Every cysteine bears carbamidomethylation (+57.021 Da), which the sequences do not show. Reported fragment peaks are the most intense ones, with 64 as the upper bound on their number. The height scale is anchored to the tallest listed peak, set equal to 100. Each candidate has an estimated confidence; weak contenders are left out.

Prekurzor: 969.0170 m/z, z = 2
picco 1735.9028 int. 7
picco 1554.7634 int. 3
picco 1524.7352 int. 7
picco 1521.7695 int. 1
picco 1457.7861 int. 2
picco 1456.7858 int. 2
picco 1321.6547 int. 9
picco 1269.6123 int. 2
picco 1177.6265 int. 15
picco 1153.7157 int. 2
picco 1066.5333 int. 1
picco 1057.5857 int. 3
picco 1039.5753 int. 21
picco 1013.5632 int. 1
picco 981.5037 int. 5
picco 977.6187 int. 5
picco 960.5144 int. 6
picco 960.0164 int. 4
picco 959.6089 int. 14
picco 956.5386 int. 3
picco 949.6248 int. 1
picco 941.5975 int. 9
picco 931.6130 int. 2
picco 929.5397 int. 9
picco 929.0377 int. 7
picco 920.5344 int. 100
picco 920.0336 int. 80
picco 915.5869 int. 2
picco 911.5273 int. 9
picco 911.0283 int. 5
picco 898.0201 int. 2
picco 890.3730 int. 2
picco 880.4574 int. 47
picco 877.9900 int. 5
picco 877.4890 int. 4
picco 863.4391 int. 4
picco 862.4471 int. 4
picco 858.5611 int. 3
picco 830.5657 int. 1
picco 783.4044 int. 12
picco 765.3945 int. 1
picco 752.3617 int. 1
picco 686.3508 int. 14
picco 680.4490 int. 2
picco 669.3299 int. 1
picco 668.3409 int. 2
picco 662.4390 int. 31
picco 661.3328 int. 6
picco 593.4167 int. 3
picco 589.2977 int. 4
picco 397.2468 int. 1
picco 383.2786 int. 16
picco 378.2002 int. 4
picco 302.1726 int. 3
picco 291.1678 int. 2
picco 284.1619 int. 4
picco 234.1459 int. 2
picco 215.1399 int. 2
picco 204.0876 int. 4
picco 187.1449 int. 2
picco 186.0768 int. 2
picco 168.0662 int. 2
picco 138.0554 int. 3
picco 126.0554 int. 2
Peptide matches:
* LLRPLS[+79.9663]PVTPPPPNSGSK [99%]
Modifications: phosphorylation on S6
Formula: C84H142N23O27P
Calculated monoisotopic mass: 1936.0183 Da
Precursor mass error: +0.6 ppm
Backbone bonds with an ion: 11 of 17
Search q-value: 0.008
Protein match: Histone-lysine N-methyltransferase SETD5 (SETD5, Q9C0A6)
Protein positions: 847-864
Protein's organism: Homo sapiens
Observed mass: 1936.019 Da
Peak labels: 920.5344 -> precursor-H3PO4(2+) isotope; 920.0336 -> precursor-H3PO4(2+); 880.4574 -> y9; 662.4390 -> b6-H3PO4; 1039.5753 -> b9-H2O; 383.2786 -> b3; 1177.6265 -> y12; 686.3508 -> y7; 959.6089 -> b9-H3PO4; 783.4044 -> y8; 960.5144 -> precursor-NH3(2+); 981.5037 -> y10; 960.0164 -> precursor-H2O(2+); 862.4471 -> y9-H2O; 378.2002 -> y4; 589.2977 -> y6; 956.5386 -> b8; 858.5611 -> b8-H3PO4; 593.4167 -> b5; 1057.5857 -> b9; 1554.7634 -> y15; 291.1678 -> y3; 1457.7861 -> y15-H3PO4 isotope; 1456.7858 -> y15-H3PO4; 1153.7157 -> b11-H3PO4; 234.1459 -> y2; 668.3409 -> y7-H2O; 765.3945 -> y8-H2O; 669.3299 -> y7-NH3

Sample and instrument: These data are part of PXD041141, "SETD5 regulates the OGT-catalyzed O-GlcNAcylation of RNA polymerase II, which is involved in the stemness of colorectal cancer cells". The sample analysed here came from Homo sapiens. Anti-FLAG immunoprecipitation of SETD5, SDS-PAGE band excision, in-gel tryptic digestion; nanoLC C18 on an Orbitrap Fusion Lumos with HCD and oxonium-ion-triggered EThcD, data-dependent acquisition. The sample: strain: HEK293T; material: cells, anti-FLAG immunoprecipitate (SETD5 gel band); genotype: Flag-SETD5 and OGT overexpression; treatment: Thiamet-G (OGA inhibitor); extract: anti-FLAG immunoprecipitation, in-gel tryptic digest. The protease used was trypsin. Peptides were fragmented with HCD and the spectra were recorded on Orbitrap Fusion Lumos.